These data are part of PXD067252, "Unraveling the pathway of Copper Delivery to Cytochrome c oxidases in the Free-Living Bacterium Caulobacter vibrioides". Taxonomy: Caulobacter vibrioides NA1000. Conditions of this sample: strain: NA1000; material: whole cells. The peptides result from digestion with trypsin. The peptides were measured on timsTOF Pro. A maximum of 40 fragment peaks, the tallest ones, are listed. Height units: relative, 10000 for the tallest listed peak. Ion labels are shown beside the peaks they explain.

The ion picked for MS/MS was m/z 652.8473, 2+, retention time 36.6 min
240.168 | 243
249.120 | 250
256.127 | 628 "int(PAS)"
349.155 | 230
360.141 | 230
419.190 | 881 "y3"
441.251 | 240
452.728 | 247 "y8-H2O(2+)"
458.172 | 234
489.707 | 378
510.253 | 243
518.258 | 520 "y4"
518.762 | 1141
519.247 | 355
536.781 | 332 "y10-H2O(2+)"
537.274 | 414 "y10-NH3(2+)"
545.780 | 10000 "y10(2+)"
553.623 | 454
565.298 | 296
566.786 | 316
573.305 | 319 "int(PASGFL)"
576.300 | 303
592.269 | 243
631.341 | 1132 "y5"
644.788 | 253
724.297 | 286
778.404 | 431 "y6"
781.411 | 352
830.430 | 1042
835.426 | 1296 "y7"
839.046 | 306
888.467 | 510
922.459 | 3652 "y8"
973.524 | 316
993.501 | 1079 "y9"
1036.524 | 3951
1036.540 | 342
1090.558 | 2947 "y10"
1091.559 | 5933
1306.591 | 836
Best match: TIPASGFLVEDR
Confidence in the match: almost certain, 99%
Modifications: none | Matched intensity: 55% | Bond coverage: 8 of 11 | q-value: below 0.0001 | From protein: Glutathione S-transferase (CCNA_02167, A0A0H3C9Q2) | Precursor neutral mass: 1303.680 Da